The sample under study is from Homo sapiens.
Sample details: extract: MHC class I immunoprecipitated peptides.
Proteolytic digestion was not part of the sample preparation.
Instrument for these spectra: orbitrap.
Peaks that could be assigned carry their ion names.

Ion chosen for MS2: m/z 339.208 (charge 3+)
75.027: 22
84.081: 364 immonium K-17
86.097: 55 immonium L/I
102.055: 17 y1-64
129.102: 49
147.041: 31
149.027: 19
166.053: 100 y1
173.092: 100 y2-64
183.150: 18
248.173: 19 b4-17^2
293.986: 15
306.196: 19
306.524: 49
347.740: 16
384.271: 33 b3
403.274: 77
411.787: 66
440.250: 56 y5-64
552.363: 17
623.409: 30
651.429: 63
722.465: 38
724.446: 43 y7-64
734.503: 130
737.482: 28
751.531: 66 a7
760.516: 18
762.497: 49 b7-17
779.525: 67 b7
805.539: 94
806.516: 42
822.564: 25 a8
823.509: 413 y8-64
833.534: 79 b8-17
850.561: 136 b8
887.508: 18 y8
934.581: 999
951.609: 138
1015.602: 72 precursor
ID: KVRKPGIAM(ox), probability 99%
PTMs: oxidation on M9 | Molecular formula: C44H82N14O11S | Calculated mass: 1014.6008 Da | Matched intensity: 46% | Bond coverage: 4 of 8 | From protein: Regulator of microtubule dynamics protein 2 (RMDN2, Q96LZ7) | Taxon: Homo sapiens | Neutral mass: 1014.602 Da